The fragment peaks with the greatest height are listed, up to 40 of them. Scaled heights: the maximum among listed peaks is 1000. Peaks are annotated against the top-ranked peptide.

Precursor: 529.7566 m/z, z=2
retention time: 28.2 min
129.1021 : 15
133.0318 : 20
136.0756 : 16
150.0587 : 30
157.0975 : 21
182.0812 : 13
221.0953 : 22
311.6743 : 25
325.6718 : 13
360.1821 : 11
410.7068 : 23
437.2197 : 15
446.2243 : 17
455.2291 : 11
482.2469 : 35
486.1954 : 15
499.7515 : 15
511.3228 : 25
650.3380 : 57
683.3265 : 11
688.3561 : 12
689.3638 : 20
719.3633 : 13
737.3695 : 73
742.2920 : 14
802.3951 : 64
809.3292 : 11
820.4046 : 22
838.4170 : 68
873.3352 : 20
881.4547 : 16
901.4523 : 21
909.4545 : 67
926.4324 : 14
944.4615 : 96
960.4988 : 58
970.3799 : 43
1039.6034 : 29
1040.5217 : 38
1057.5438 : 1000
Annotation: 150.0587 = y1; 221.0953 = y2; 944.4615 = y9; 482.2469 = b4; 650.3380 = b6; 325.6718 = b6^2; 737.3695 = b7; 838.4170 = b8; 909.4545 = b9; 455.2291 = b9^2; 719.3633 = b7-H2O; 360.1821 = b7-H2O^2; 820.4046 = b8-H2O; 410.7068 = b8-H2O^2; 446.2243 = b9-H2O^2; 881.4547 = a9
Best hit: NPRNPASTAM [99%]
Chemical formula: C42H71N15O15S; Calculated mass: 1057.4975 Da; Mass error: +1.1 ppm; Bonds covered: 6 of 9; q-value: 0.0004; Measured neutral mass: 1057.499 Da; Residues whose order the peaks leave open: P2-N4, P5-A6

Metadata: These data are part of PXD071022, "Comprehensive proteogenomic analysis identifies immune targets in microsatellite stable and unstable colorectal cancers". The sample derives from Homo sapiens. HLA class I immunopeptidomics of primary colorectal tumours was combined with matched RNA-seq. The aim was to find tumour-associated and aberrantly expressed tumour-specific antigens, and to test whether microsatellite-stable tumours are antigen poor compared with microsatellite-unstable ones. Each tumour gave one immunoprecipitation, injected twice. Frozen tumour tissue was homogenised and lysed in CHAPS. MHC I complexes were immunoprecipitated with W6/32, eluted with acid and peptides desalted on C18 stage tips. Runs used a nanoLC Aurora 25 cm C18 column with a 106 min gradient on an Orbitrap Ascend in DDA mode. Sample details: material: primary tumor tissue (colon); clinical group: colorectal adenocarcinoma; extract: HLA class I peptides (W6/32 immunoprecipitation). Note that the peptides were measured with no protease digestion. Tandem mass spectra were obtained on Orbitrap Ascend.